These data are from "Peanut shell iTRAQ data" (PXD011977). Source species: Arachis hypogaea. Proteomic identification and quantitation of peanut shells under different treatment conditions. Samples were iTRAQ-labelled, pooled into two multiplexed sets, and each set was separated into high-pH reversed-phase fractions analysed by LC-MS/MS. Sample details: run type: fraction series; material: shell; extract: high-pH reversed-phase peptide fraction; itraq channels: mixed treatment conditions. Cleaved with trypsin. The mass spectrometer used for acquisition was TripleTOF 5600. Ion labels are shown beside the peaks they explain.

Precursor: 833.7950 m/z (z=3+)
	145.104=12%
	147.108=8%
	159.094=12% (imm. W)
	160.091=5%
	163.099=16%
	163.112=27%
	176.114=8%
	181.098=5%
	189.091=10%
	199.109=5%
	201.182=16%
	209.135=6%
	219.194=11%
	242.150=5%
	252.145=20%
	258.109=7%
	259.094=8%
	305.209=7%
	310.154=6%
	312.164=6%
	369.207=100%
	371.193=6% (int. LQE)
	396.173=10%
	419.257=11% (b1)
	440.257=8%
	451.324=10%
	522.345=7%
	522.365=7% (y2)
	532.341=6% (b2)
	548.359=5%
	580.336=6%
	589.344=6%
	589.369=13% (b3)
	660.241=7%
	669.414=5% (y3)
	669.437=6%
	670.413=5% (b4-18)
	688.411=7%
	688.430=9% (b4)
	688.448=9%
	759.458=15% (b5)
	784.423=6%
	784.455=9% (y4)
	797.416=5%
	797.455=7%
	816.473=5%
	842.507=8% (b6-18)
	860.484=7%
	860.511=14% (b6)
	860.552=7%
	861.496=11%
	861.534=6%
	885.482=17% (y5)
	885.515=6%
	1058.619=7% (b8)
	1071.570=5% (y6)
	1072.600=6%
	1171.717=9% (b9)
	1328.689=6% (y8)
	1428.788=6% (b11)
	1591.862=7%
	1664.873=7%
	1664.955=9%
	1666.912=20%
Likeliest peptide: [+304.2054]-NIGVATPTLQEWTDFK[+304.2054]A, 99%
Modifications: an iTRAQ 8-plex tag on the N-terminus and an iTRAQ 8-plex tag on K16
Theoretical neutral mass: 2498.3630 Da
Bonds covered: 13 of 16
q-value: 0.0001
Protein: Isochorismatase-like domain-containing protein (Ahy_A09g046471, A0A445BQ14)
Neutral mass: 2498.363 Da
Residues the ladder does not order: P7-T8, Q10-E11, K16-A17